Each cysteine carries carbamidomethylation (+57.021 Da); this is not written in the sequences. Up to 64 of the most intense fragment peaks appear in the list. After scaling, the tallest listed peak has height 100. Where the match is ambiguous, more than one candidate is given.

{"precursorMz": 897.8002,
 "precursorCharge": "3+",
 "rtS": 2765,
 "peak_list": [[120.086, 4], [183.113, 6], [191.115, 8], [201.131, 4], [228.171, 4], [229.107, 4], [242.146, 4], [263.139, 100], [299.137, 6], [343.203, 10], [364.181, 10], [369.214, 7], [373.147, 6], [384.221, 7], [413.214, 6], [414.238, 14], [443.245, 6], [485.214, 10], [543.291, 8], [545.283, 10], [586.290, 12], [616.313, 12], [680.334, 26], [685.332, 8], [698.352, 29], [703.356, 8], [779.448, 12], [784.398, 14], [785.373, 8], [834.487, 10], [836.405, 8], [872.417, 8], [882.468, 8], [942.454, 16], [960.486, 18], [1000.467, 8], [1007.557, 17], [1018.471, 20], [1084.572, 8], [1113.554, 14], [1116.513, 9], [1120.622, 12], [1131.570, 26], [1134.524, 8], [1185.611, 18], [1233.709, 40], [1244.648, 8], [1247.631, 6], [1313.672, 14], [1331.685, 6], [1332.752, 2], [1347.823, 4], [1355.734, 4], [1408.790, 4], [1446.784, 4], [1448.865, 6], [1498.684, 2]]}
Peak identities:
* 228.171 = a3
* 263.139 = y2
* 299.137 = internal PSN
* 343.203 = b4
* 364.181 = y3
* 413.214 = internal NIGQ
* 414.238 = b5
* 545.283 = b6
* 616.313 = b7
* 685.332 = b8-H2O
* 703.356 = b8
* 784.398 = b9-H2O
* 942.454 = y9-H2O
* 960.486 = y9
* 1000.467 = b11-H2O
* 1018.471 = b11
* 1113.554 = b12-H2O
* 1116.513 = y11-H2O
* 1131.570 = b12
* 1134.524 = y11
* 1244.648 = b13
* 1247.631 = y12
* 1313.672 = b14-H2O
* 1331.685 = b14
Candidate: AALSAMASVTDILSLISSPSNIGQTPF (0.99)
Mods: none
Theoretical neutral mass: 2690.3837 Da
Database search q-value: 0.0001
Protein's organism: Actinidia chinensis

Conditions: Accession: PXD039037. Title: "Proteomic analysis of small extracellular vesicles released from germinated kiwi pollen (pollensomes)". organism=Actinidia chinensis. Recorded for this sample: material: extracellular vesicles from pollen; treatment: germinated pollen; medium: germination medium (10% sucrose, boric acid, calcium nitrate). Proteins were proteolysed with trypsin. Instrument: TripleTOF 6600.